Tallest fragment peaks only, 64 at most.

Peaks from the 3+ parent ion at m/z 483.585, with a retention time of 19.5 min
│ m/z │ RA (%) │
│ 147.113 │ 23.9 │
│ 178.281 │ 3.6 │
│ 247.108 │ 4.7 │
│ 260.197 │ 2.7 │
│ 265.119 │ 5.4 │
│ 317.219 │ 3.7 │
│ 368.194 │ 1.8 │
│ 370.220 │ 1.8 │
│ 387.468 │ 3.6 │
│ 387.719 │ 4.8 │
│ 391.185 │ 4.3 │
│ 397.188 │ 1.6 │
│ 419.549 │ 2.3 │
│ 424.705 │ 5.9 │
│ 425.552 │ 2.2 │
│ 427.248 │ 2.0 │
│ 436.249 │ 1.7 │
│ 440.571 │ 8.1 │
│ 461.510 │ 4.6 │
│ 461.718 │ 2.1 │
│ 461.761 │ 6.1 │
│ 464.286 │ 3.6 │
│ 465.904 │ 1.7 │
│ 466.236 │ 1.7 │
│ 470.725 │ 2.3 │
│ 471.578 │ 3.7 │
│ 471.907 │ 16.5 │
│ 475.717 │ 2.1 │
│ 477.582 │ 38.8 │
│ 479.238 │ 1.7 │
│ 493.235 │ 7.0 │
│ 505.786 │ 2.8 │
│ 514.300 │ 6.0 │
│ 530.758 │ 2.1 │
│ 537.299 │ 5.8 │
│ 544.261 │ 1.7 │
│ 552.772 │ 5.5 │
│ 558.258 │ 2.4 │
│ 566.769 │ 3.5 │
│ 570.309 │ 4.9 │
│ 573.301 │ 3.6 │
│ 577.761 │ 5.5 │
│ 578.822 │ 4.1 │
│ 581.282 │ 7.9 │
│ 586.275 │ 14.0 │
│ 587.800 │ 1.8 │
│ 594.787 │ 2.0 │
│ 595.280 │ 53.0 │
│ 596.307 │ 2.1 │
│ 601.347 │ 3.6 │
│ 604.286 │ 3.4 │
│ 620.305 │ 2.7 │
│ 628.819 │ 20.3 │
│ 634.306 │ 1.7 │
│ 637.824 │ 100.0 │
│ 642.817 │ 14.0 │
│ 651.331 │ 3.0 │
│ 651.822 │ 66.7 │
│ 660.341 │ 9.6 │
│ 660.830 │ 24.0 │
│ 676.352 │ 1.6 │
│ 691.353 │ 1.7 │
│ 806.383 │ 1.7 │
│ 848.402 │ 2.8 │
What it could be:
  EYERNRHFGLK, near certain, 99%
Mods: none
Matched intensity: 50%
Cleavages seen: 9 of 10
Protein match: Disks large-associated protein 5 (DLGAP5, Q15398)
Residues: 38-48
Order not shown by the fragments: N5-R6
Ion assignments: 147.113 = y1 | 260.197 = y2 | 317.219 = y3 | 464.286 = y4 | 601.347 = y5 | 436.249 = y7++ | 514.300 = y8++ | 578.822 = y9++ | 440.571 = y10+++ | 848.402 = b6 | 424.705 = b6++ | 493.235 = b7++ | 566.769 = b8++ | 595.280 = b9++ | 651.822 = b10++ | 505.786 = y8-NH3++ | 570.309 = y9-NH3++ | 558.258 = b8-NH3++ | 586.275 = b9-H2O++ | 642.817 = b10-H2O++ | 265.119 = a2 | 477.582 = parent-H2O+++

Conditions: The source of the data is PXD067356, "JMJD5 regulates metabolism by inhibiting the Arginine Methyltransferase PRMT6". Species in the dataset: Homo sapiens and Mus musculus. Conditions of this sample: genotype: JMJD5 wild type. The proteins were cleaved with trypsin. Precursors were fragmented using HCD; instrument: Orbitrap Fusion Lumos.